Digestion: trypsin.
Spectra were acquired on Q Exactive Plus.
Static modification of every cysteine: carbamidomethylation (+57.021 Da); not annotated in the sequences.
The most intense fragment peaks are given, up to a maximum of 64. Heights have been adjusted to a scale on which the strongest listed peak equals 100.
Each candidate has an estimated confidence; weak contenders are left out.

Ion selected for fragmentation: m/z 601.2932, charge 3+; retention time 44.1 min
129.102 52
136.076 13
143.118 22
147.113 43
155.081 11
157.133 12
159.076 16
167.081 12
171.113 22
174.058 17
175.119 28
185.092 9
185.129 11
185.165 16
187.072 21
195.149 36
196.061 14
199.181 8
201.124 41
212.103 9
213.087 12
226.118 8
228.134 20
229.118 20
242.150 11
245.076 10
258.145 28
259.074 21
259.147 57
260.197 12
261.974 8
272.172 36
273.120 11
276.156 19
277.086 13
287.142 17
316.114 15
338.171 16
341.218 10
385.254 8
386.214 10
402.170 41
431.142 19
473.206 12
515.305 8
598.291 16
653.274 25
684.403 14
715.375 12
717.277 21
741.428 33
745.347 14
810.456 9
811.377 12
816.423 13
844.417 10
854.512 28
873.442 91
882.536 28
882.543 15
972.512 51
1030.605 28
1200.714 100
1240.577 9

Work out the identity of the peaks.
y1 147.11 | y2 276.16 | y6 715.38 | y7 816.42 | y8 873.44 | y9 972.51 | b1 174.06 | b2 287.14 | b3 402.17 | b4 473.21 | b6 717.28 | y1-H2O 129.10 | y2-H2O 258.15 | b3-CH4SO 338.17 | b6-CH4SO 653.27 | a2 259.15 | int(DAE) 316.11 | int(GTAR) 386.21 | int(DAED) 431.14

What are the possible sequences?
(+26.02)-M(+15.99)LDAEDIVGTARPDEK (prob. 0.90)

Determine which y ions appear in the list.
y1, y2, y6, y7, y8 and y9.